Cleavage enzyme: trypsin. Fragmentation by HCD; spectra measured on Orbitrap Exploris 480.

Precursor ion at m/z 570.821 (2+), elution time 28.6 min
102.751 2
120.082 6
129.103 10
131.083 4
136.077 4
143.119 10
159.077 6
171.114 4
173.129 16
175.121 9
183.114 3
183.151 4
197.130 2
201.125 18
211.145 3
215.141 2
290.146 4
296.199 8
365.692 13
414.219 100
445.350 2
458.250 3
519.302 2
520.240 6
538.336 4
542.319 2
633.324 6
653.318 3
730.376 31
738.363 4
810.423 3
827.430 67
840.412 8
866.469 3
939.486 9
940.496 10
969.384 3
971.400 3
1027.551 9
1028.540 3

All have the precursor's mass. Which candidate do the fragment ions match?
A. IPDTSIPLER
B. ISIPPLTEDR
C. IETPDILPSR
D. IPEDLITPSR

Option B: ISIPPLTEDR.

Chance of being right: 99%
What each peak is: 173.129 a2 | 175.121 y1 | 183.114 b2-H2O | 183.151 internal IP-CO | 197.130 internal LT-H2O | 201.125 b2 | 211.145 internal IP | 215.141 internal LT | 290.146 y2 | 296.199 b3-H2O | 365.692 y6++ | 414.219 y7++ | 520.240 y4 | 633.324 y5 | 653.318 internal PPLTED | 730.376 y6 | 827.430 y7 | 1027.551 y9